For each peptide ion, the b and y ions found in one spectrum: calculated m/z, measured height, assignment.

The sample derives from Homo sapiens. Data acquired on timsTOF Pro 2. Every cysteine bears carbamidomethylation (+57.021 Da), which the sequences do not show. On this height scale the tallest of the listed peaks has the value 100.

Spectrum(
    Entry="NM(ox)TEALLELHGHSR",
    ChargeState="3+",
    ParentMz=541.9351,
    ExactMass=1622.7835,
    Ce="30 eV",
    msms=[(262.086, 40, "b2"), (297.149, 40, "y5^2"), (353.691, 47, "y6^2"), (363.133, 46, "b3"), (399.210, 43, "y3"), (418.212, 36, "y7^2"), (456.231, 63, "y4"), (474.754, 62, "y8^2"), (531.296, 68, "y9^2"), (563.213, 32, "b5"), (566.815, 64, "y10^2"), (593.290, 37, "y5"), (631.336, 100, "y11^2"), (676.297, 33, "b6"), (681.860, 60, "y12^2"), (706.374, 45, "y6"), (789.381, 31, "b7"), (835.417, 82, "y7"), (948.501, 21, "y8"), (1061.585, 12, "y9"), (1132.622, 35, "y10"), (1261.665, 7, "y11")]
)

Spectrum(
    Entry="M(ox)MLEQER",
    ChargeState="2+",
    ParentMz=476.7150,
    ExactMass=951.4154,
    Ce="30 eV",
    msms=[(279.083, 21, "b2"), (304.162, 31, "y2"), (392.167, 50, "b3"), (432.220, 51, "y3"), (561.263, 43, "y4"), (649.268, 16, "b5"), (674.347, 100, "y5"), (805.387, 48, "y6")]
)

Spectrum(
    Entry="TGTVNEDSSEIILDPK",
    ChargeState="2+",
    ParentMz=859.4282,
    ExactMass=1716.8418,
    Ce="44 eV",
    msms=[(244.166, 52, "y2"), (260.124, 63, "b3"), (359.193, 37, "y3"), (472.277, 23, "y4"), (473.235, 52, "b5"), (585.361, 36, "y5"), (602.278, 79, "b6"), (698.445, 27, "y6"), (717.305, 22, "b7"), (827.487, 23, "y7"), (891.369, 12, "b9"), (914.519, 17, "y8"), (1001.551, 57, "y9"), (1020.412, 5, "b10"), (1116.578, 100, "y10"), (1133.496, 35, "b11"), (1245.621, 27, "y11"), (1246.580, 23, "b12"), (1359.664, 47, "y12"), (1458.732, 38, "y13"), (1474.691, 27, "b14")]
)

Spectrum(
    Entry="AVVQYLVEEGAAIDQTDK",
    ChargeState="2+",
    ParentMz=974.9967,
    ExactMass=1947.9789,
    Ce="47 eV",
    msms=[(363.187, 97, "y3"), (398.240, 55, "b4"), (561.303, 42, "b5"), (606.273, 30, "y5"), (674.387, 37, "b6"), (719.357, 62, "y6"), (773.456, 47, "b7"), (790.394, 54, "y7"), (861.431, 47, "y8"), (902.498, 8, "b8"), (918.453, 36, "y9"), (1031.541, 32, "b9"), (1047.495, 85, "y10"), (1176.538, 39, "y11"), (1275.606, 100, "y12"), (1343.721, 36, "b13"), (1388.690, 42, "y13"), (1551.754, 19, "y14")]
)

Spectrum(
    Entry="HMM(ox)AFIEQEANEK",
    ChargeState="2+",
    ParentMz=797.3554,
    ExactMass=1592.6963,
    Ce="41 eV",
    msms=[(269.107, 52, "b2"), (390.198, 62, "y3"), (416.142, 10, "b3"), (461.235, 77, "y4"), (487.179, 14, "b4"), (590.278, 57, "y5"), (634.248, 81, "b5"), (718.337, 53, "y6"), (747.332, 100, "b6"), (847.379, 33, "y7"), (876.374, 49, "b7"), (960.463, 65, "y8"), (1004.433, 50, "b8"), (1107.532, 61, "y9"), (1133.475, 35, "b9"), (1178.569, 32, "y10"), (1204.513, 36, "b10"), (1325.604, 59, "y11"), (1447.598, 40, "b12"), (1456.645, 24, "y12")]
)

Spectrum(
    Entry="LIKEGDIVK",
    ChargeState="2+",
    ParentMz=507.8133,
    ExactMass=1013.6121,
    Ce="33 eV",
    msms=[(227.175, 8, "b2"), (246.181, 15, "y2"), (355.270, 9, "b3"), (359.265, 18, "y3"), (474.292, 14, "y4"), (484.313, 2, "b4"), (531.314, 35, "y5"), (541.334, 7, "b5"), (656.361, 20, "b6"), (660.356, 60, "y6"), (769.445, 17, "b7"), (788.451, 100, "y7"), (868.514, 14, "b8"), (901.535, 15, "y8")]
)

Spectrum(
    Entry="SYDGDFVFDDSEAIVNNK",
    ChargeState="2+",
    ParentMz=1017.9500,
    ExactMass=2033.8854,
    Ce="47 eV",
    msms=[(366.130, 45, "b3"), (375.199, 83, "y3"), (474.267, 42, "y4"), (538.178, 37, "b5"), (587.351, 42, "y5"), (658.388, 43, "y6"), (685.246, 42, "b6"), (784.315, 100, "b7"), (874.463, 6, "y8"), (931.383, 51, "b8"), (989.490, 30, "y9"), (1104.517, 46, "y10"), (1161.437, 25, "b10"), (1251.585, 85, "y11"), (1350.654, 13, "y12"), (1448.549, 15, "b13"), (1561.633, 20, "b14"), (1612.749, 18, "y14"), (1660.701, 7, "b15")]
)

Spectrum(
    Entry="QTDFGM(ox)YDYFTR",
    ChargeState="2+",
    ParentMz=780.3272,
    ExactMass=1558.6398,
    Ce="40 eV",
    msms=[(345.140, 47, "b3"), (423.235, 61, "y3"), (586.298, 33, "y4"), (696.266, 26, "b6"), (701.325, 55, "y5"), (864.389, 100, "y6"), (974.356, 54, "b8"), (1011.424, 10, "y7"), (1068.446, 45, "y8"), (1215.514, 47, "y9"), (1330.541, 7, "y10"), (1431.589, 31, "y11")]
)

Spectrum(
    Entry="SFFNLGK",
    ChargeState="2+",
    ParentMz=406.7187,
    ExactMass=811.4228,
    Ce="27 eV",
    msms=[(317.218, 47, "y3"), (431.261, 26, "y4"), (578.330, 100, "y5"), (609.303, 57, "b5"), (666.325, 22, "b6"), (725.398, 22, "y6")]
)

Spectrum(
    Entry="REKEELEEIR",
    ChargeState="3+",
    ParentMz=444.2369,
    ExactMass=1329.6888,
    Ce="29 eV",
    msms=[(272.148, 41, "b4^2"), (286.151, 32, "b2"), (288.203, 32, "y2"), (336.669, 35, "b5^2"), (393.211, 43, "b6^2"), (414.246, 22, "b3"), (417.246, 17, "y3"), (522.254, 20, "b8^2"), (523.280, 48, "y8^2"), (543.289, 100, "b4"), (546.288, 57, "y4"), (659.372, 40, "y5"), (672.331, 60, "b5"), (785.415, 20, "b6"), (788.415, 15, "y6"), (914.458, 55, "b7"), (917.457, 27, "y7"), (1043.500, 24, "b8")]
)

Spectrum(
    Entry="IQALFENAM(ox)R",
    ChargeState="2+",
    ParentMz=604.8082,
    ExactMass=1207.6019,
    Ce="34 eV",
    msms=[(507.234, 76, "y4"), (636.277, 94, "y5"), (783.345, 15, "y6"), (896.429, 57, "y7"), (967.467, 100, "y8"), (1095.525, 60, "y9")]
)

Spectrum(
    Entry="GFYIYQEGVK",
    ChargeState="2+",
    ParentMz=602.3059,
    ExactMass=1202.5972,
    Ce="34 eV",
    msms=[(432.245, 74, "y4"), (560.304, 57, "y5"), (723.367, 100, "y6"), (836.451, 50, "y7"), (999.515, 76, "y8")]
)

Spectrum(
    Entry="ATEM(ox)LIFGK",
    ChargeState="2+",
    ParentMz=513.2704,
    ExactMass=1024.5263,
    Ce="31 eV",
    msms=[(204.134, 100, "y2"), (351.203, 57, "y3"), (464.287, 73, "y4"), (577.371, 37, "y5"), (675.338, 64, "b6"), (724.406, 30, "y6"), (853.449, 61, "y7"), (954.496, 51, "y8")]
)